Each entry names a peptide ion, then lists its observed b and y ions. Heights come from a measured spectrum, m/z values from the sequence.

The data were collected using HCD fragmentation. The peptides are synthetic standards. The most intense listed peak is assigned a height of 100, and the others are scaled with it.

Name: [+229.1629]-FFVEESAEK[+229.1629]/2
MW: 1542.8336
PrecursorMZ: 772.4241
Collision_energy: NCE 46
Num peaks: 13
332.197 2 y4^2
376.276 25 y1
377.239 100 b1
505.318 10 y2
524.307 57 b2
576.355 6 y3
623.375 17 b3
663.387 7 y4
752.418 14 b4
792.430 3 y5
881.461 6 b5
921.473 2 y6
968.493 3 b6

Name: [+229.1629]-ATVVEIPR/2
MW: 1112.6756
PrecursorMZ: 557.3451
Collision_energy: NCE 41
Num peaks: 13
175.119 30 y1
272.172 38 y2
301.207 18 b1
385.256 35 y3
402.255 25 b2
501.323 48 b3
514.298 5 y4
600.392 53 b4
613.367 9 y5
712.435 7 y6
729.434 100 b5
813.483 16 y7
842.518 10 b6

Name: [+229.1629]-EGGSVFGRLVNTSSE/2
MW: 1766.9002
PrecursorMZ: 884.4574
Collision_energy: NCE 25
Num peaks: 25
148.060 4 y1
235.092 10 y2
322.124 6 y3
359.213 76 b1
416.234 12 b2
423.172 8 y4
473.256 12 b3
510.277 24 b8^2
537.215 22 y5
560.288 16 b4
566.819 14 b9^2
616.353 42 b10^2
636.284 6 y6
659.356 28 b5
673.375 46 b11^2
723.899 74 b12^2
749.368 4 y7
767.415 80 b13^2
806.425 20 b6
810.931 100 b14^2
863.446 26 b7
962.490 16 y9
1109.559 12 y10
1208.627 6 y11
1231.700 8 b10

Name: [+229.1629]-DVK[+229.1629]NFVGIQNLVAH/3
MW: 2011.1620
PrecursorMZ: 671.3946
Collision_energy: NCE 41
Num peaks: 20
156.077 86 y1
227.114 35 y2
326.182 5 y3
345.197 9 b1
401.265 4 b3^2
444.266 5 b2
458.287 19 b4^2
531.821 34 b5^2
581.355 36 b6^2
609.866 100 b7^2
666.408 45 b8^2
730.437 50 b9^2
787.459 54 b10^2
801.523 1 b3
844.001 5 b11^2
915.566 3 b4
1062.635 5 b5
1161.703 4 b6
1218.725 5 b7
1331.809 3 b8

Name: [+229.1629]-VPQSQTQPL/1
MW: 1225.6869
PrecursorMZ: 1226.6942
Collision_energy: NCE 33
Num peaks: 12
132.102 1 y1
229.155 11 y2
329.239 100 b1
357.213 3 y3
426.291 6 b2
554.350 27 b3
641.382 22 b4
769.441 35 b5
870.488 46 b6
898.463 45 y8
998.547 84 b7
1095.600 3 b8

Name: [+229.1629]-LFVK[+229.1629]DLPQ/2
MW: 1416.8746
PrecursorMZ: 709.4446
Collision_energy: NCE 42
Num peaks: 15
147.076 9 y1
244.129 22 y2
343.254 25 b1
357.213 2 y3
473.828 5 b4^2
490.323 24 b2
531.342 100 b5^2
587.884 7 b6^2
589.391 13 b3
829.498 4 y5
928.567 3 y6
946.649 1 b4
1061.676 10 b5
1075.635 4 y7
1174.760 1 b6

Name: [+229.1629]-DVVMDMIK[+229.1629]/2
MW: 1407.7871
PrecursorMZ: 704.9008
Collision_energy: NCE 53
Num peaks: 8
345.197 100 b1
376.276 11 y1
444.266 28 b2
489.360 3 y2
543.334 10 b3
620.400 2 y3
674.374 2 b4
789.401 8 b5

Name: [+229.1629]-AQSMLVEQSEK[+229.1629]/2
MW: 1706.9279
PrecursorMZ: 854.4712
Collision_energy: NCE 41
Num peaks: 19
301.207 68 b1
376.276 52 y1
429.266 59 b2
505.318 20 y2
516.298 85 b3
592.350 30 y3
647.338 100 b4
704.371 2 y10^2
720.409 21 y4
760.422 78 b5
849.452 24 y5
859.491 36 b6
948.520 14 y6
988.534 21 b7
1061.604 8 y7
1116.592 6 b8
1192.645 3 y8
1203.624 2 b9
1279.677 3 y9

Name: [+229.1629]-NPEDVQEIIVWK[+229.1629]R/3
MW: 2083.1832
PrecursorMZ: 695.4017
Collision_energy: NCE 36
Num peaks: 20
175.119 17 y1
344.213 68 b1
465.808 5 y5^2
522.350 27 y6^2
570.308 6 b3
650.901 11 y8^2
685.335 59 b4
700.435 48 y9^2
718.456 12 y3
757.948 6 y10^2
784.404 22 b5
817.525 16 y4
822.470 9 y11^2
870.996 100 y12^2
912.462 5 b6
930.609 16 y5
955.543 20 b12^2
1041.505 25 b7
1154.589 8 b8
1172.735 5 y7

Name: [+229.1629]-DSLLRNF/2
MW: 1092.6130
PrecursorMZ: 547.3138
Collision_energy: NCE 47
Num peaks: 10
166.086 7 y1
280.129 7 y2
345.197 36 b1
407.753 11 b5^2
432.229 86 b2
436.230 5 y3
545.313 100 b3
549.314 3 y4
658.397 23 b4
749.430 32 y6

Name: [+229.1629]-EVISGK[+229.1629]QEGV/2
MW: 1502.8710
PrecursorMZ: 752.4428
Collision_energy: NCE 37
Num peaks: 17
175.108 2 y2
359.213 100 b1
432.209 1 y4
458.281 71 b2
536.842 21 b6^2
571.365 38 b3
600.871 22 b7^2
658.397 15 b4
665.393 36 b8^2
693.903 14 b9^2
715.419 6 b5
789.467 5 y5
846.488 14 y6
933.520 32 y7
1046.604 22 y8
1072.677 1 b6
1145.673 17 y9

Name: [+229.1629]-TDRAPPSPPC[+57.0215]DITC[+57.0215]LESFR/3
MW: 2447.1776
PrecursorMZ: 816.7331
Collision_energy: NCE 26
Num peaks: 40
175.119 41 y1
301.677 31 b3^2
322.187 8 y2
331.218 6 b1
337.195 9 b4^2
385.722 21 b5^2
409.219 34 y3
434.248 12 b6^2
446.245 23 b2
477.764 34 b7^2
526.290 17 b8^2
538.262 10 y4
574.817 7 b9^2
602.346 16 b3
651.346 12 y5
654.832 7 b10^2
673.383 12 b4
699.313 15 y11^2
712.346 100 b11^2
747.839 75 y12^2
768.888 14 b12^2
770.436 3 b5
811.377 41 y6
819.411 11 b13^2
888.408 15 y15^2
899.427 13 b14^2
912.424 33 y7
954.521 36 b7
955.969 6 b15^2
1001.977 14 y17^2
1020.490 17 b16^2
1025.508 50 y8
1140.535 22 y9
1300.566 17 y10
1397.619 40 y11
1423.684 3 b11
1494.672 20 y12
1581.704 5 y13
1678.756 5 y14
1775.809 5 y15